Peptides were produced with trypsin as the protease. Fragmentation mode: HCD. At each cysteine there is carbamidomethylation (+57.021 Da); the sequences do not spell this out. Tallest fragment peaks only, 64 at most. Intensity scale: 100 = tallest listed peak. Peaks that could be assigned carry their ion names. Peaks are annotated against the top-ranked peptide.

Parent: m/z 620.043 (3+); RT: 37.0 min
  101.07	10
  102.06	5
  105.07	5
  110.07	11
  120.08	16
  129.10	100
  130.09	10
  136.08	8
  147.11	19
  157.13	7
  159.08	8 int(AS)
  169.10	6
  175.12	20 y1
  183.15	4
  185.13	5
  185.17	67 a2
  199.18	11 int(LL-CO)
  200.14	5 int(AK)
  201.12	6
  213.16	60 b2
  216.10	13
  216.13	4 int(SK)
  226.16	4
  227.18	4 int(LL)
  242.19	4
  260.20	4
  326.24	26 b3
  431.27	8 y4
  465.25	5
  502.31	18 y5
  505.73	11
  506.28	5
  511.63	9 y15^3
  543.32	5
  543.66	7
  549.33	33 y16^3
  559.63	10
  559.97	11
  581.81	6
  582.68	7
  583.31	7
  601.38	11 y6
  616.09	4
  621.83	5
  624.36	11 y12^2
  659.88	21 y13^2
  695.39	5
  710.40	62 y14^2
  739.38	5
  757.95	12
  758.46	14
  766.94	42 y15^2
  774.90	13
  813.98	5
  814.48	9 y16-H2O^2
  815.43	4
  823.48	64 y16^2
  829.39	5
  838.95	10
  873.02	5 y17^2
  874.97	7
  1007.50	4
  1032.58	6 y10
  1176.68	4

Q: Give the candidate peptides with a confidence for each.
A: LVLLTASKDSTKVAGAKR
Probability correct: 0.99
Other possibilities: none close